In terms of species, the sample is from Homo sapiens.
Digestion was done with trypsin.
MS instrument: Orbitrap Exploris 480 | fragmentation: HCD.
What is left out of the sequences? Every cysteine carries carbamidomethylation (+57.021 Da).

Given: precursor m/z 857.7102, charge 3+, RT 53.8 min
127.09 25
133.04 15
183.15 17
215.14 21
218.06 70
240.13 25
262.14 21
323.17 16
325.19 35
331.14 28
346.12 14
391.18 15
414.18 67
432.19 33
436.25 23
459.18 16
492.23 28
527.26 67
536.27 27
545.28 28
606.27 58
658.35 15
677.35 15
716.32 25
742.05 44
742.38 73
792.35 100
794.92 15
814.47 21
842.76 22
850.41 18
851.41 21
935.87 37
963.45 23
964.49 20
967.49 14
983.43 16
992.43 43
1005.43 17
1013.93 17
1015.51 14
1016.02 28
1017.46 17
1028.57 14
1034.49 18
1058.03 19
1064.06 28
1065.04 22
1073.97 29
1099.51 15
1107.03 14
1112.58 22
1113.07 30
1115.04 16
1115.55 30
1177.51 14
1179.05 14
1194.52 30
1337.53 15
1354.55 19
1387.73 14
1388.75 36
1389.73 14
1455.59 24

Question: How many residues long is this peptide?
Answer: The peptide has 23 residues.

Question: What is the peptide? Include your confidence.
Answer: GCITIIGGGDTATCCAK[Carbamyl]WNTEDK (high)

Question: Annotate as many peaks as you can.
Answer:
133.04 imm(C(cam))
215.14 internal-IT
218.06 b2
262.14 y2
331.14 b3
346.12 internal-TED
391.18 y3
414.18 b4-H2O
432.19 b4
492.23 y4
527.26 b5-H2O
545.28 b5
606.27 y5
658.35 b6
792.35 y6
963.45 y7
983.43 b18(2+)
1005.43 y18-NH3(2+)
1013.93 y18(2+)
1017.46 y8-NH3
1034.49 y8
1177.51 y9-NH3
1194.52 y9
1337.53 y10-NH3
1354.55 y10
1455.59 y11

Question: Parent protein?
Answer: Phosphoglycerate kinase 1 (PGK1, P00558), residues 366 to 388.

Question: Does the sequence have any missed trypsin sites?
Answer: No, none.

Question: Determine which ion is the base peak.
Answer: For m/z 792.35, the assignment is y6: the last 6 residues (WNTEDK), charge 1+.